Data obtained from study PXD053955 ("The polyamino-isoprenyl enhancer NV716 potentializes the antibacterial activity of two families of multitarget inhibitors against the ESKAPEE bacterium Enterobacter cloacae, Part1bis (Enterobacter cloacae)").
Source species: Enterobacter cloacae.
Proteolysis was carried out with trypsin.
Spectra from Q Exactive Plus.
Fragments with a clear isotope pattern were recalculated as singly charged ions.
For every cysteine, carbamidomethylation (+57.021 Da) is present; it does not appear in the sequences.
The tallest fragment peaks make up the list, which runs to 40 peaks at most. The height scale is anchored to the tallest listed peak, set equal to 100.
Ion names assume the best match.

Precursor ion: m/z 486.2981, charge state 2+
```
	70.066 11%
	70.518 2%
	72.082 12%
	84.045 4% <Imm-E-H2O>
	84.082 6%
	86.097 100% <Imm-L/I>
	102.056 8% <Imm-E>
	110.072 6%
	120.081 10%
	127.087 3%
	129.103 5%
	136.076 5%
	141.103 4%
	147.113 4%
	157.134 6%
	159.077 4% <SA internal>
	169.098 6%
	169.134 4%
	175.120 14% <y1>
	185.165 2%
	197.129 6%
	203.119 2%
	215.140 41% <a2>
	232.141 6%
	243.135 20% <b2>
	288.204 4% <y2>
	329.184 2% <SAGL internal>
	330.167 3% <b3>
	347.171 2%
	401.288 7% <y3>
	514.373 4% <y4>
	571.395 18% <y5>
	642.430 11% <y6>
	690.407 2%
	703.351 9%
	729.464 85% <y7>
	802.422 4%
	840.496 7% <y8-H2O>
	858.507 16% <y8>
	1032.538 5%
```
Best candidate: LESAGLILR
Confidence: 99%
Modified residues: none
Theoretical neutral mass: 970.5811 Da
Mass error: +0.5 ppm
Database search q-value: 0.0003
Protein match: MarR family transcriptional regulator (HWQ14_01615, A0A7H8UCL3)
Position in protein: 82-90
Taxon: Enterobacter cloacae
Neutral mass: 970.582 Da